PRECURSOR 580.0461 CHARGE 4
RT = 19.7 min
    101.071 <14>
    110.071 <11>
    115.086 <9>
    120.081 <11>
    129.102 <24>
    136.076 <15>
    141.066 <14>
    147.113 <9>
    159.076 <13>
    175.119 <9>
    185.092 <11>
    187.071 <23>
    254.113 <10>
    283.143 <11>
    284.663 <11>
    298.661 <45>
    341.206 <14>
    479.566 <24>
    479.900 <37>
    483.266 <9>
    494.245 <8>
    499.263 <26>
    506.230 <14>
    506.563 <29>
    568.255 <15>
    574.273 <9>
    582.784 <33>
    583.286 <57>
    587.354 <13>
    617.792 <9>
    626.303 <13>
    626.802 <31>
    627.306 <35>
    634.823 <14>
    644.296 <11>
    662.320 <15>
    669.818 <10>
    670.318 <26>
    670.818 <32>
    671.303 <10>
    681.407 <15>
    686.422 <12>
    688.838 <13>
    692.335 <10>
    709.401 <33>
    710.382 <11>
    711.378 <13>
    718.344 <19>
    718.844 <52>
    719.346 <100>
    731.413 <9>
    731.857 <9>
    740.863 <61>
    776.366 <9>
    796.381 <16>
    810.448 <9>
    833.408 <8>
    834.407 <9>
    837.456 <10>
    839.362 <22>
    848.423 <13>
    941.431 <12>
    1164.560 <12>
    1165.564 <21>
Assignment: GGREVPIQPDYTGHVLDHAGAK
Confidence: 0.90
Elemental formula: C101H157N31O32; Error: -2.5 ppm; Cleavages seen: 10 of 21; Protein's organism: Akkermansia muciniphila; Order not shown by the fragments: G1-V5, Y11-H14, L16-D17, H18-A21
Fragment assignments: 740.863 [y14²⁺], 298.661 [b6²⁺], 709.401 [b7], 499.263 [b5], 129.102 [y1-H2O], 796.381 [y15-NH3²⁺], 681.407 [a7], 136.076 [imm. Y], 101.071 [imm. Q], 634.823 [y12²⁺], 711.378 [y7], 110.071 [imm. H], 692.335 [y13²⁺], 837.456 [b8], 483.266 [y5], 147.113 [y1], 731.857 [y14-H2O²⁺], 810.448 [y8], 494.245 [y14³⁺]

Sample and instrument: Biological source: Akkermansia muciniphila ATCC BAA-835. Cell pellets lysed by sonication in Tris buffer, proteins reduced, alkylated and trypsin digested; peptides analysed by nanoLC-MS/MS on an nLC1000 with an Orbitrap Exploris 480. Experimental condition: strain: MucT (ATCC BAA-835); material: cells; medium: basal medium; treatment: vehicle control; time: 12 h. The digest was prepared with trypsin. Setup: Orbitrap Exploris 480, HCD.